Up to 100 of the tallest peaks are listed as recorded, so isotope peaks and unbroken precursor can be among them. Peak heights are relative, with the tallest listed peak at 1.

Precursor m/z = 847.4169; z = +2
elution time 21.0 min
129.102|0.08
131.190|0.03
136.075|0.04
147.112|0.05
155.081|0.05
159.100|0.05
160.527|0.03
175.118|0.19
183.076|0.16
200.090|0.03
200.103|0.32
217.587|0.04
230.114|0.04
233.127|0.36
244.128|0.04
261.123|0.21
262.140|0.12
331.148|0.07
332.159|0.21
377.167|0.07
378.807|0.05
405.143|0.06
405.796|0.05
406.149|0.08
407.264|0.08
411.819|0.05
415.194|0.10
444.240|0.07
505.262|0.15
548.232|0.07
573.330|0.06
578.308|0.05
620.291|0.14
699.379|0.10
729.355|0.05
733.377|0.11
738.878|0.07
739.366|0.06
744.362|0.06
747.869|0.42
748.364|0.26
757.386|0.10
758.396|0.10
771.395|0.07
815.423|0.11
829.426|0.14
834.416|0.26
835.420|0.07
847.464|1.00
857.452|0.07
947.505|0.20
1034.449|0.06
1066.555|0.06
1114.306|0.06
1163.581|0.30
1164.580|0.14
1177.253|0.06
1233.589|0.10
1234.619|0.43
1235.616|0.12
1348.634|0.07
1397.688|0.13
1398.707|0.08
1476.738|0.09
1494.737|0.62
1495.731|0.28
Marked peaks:
  147.112 y1
  262.140 y2
  377.167 y3
  505.262 y4
  620.291 y5
  733.377 y6
  834.416 y7
  947.505 y8
  1163.581 y10
  1234.619 y11
  1397.688 y12
  1494.737 y13
  747.869 y13(2+)
  200.103 b2
  129.102 y1-18
  244.128 y2-18
  1476.738 y13-18
  183.076 b2-17
  233.127 int PY-28
  261.123 int PY
  332.159 int PYA
  136.075 imm(Y)
  748.364 y13(2+)+i
  835.420 y7+i
  1164.580 y10+i
  1235.616 y11+i
  1495.731 y13+i
Possible identities:
1) AQPYASEITIDKDDK, 99%
Mass error: -0.8 ppm
Matched intensity: 59%
From protein: Phosphocarrier, HPr family (HMP0721_0030, E6MDE8)
Neutral mass: 1692.819 Da
Order taken from the database: A1-Q2, S6-E7

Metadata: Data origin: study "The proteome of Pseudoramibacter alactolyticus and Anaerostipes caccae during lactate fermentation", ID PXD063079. Species in the dataset: Anaerostipes caccae and Pseudoramibacter alactolyticus. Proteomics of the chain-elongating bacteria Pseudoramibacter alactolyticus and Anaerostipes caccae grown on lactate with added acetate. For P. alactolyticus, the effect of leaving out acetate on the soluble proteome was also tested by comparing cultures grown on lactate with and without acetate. Experimental condition: material: cells; time: mid-exponential phase. enzyme=trypsin. MS instrument: Q Exactive | fragmentation: HCD.